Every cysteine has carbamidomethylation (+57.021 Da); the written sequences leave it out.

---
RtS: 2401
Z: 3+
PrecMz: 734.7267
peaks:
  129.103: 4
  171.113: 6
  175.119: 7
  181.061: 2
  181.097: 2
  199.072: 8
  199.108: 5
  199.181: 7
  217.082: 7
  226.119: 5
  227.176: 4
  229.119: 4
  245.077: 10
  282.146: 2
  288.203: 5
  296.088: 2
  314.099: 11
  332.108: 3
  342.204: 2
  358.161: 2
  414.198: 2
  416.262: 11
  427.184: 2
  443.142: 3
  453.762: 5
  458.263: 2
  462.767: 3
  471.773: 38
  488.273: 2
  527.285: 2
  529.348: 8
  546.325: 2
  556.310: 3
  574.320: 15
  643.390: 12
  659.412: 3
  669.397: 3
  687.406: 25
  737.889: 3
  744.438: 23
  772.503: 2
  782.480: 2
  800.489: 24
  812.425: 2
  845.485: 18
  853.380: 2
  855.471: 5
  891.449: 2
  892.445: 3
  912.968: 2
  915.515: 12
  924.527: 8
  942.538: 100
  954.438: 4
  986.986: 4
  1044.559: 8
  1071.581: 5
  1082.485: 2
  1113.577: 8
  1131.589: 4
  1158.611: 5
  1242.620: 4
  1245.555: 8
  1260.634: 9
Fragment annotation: [(942.538, "y(8)+"), (471.773, "y(8)++"), (687.406, "b(7)+"), (800.489, "b(8)+"), (744.438, "y(6)+"), (845.485, "y(7)+"), (574.320, "b(6)+"), (915.515, "b(9)+"), (643.390, "y(5)+"), (314.099, "internal DES-H2O"), (416.262, "y(3)+"), (245.077, "internal DE"), (1260.634, "b(12)+"), (1113.577, "b(11)-H2O+"), (199.072, "internal ES-H2O"), (529.348, "y(4)+"), (924.527, "y(8)-H2O+"), (1044.559, "b(10)+"), (217.082, "internal ES"), (175.119, "y(1)+"), (199.181, "internal IL-CO"), (171.113, "internal PT-CO"), (288.203, "y(2)+"), (199.108, "internal PT"), (1158.611, "y(10)+"), (1071.581, "y(9)+"), (1242.620, "b(12)-H2O+"), (229.119, "internal ID"), (227.176, "internal IL"), (1131.589, "b(11)+"), (669.397, "b(7)-H2O+"), (556.310, "b(6)-H2O+"), (332.108, "internal DES"), (462.767, "y(8)-H2O++"), (659.412, "a(7)+"), (342.204, "internal LID"), (527.285, "y(9)-H2O++"), (782.480, "b(8)-H2O+"), (181.097, "internal PT-H2O"), (358.161, "internal IDE"), (414.198, "internal PTTN"), (546.325, "a(6)+"), (458.263, "b(9)++")]
Assignment: KASSSILIDESEPTTNIQIR, probability 99%
Modifications: none
Chemical formula: C93H160N26O35
Calculated mass: 2201.1539 Da
Error: +2.0 ppm
Explained intensity: 87%
Cleavages seen: 14 of 19
From protein: NSFL1 cofactor p47 (NSFL1C, Q9UNZ2)
Protein positions: 282-301
Organism: Homo sapiens
Precursor neutral mass: 2201.158 Da
Residues the ladder does not order: K1-I6

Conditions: The sample was obtained from Homo sapiens. How were the ions fragmented? By HCD.